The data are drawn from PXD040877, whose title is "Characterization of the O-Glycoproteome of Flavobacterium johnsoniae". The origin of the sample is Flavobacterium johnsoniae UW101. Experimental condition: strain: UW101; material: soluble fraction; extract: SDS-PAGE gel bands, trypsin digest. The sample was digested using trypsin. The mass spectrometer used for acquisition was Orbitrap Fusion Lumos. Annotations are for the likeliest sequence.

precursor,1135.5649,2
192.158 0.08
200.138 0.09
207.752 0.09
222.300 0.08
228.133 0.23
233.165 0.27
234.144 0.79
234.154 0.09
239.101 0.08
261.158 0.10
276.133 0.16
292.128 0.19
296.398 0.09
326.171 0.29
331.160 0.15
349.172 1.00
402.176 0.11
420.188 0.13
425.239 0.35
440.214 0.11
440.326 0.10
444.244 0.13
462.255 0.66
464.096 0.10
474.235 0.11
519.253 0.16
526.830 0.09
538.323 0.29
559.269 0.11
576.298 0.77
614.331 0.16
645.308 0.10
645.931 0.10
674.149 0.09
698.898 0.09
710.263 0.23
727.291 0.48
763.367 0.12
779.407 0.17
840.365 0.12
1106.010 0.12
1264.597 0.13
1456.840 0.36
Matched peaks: 234.14: y2 +SK, 349.17: y3 +D, 462.26: y4 +L, 576.30: y5 +N, 727.29: y6 +C[+47.9847], 1264.60: y11, 261.16: b2 +FI, 779.41: b7, 331.16: y3-H2O, 444.24: y4-H2O, 559.27: y5-NH3, 710.26: y6-NH3, 233.17: a2, 200.14: int QV-CO, 228.13: int QV, 276.13: int FQ, 292.13: int SGF, 326.17: int PDL, 420.19: int SGFQ, 425.24: int PDLV, 440.21: int LNPD, 538.32: int PDLVI
Peptide call: FISGFQVLNPDLVIC[+47.9847]NLDSK 40%; something unlisted 60%
Measured neutral mass: 2269.115 Da